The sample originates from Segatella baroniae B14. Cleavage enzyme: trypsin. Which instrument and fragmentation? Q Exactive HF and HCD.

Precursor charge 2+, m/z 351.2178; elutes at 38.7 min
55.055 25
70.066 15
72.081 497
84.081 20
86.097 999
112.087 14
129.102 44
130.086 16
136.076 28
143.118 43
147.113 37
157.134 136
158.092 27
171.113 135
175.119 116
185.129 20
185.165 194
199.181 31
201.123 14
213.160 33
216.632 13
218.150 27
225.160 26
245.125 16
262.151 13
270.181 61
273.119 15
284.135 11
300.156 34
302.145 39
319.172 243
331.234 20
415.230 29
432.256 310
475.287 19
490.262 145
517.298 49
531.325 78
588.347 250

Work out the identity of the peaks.
86.097 = immonium L/I, 72.081 = immonium V, 432.256 = y4+, 588.347 = y6+, 319.172 = y3+, 185.165 = int(VI-CO), 171.113 = b2+, 175.119 = y1+, 531.325 = y5+, 270.181 = b3+, 143.118 = a2+, 302.145 = y3-NH3+, 213.160 = int(VI), 415.230 = y4-NH3+, 158.092 = y1-NH3+, 245.125 = y2-NH3+, 112.087 = immonium R-NH3, 262.151 = y2+, 216.632 = y4++

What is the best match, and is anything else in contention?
{"LGVIGSR": "high, 99%"}

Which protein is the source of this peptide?
Transcriptional regulator, GntR family (PBR_1298, D8DTP7), residues 211 to 217.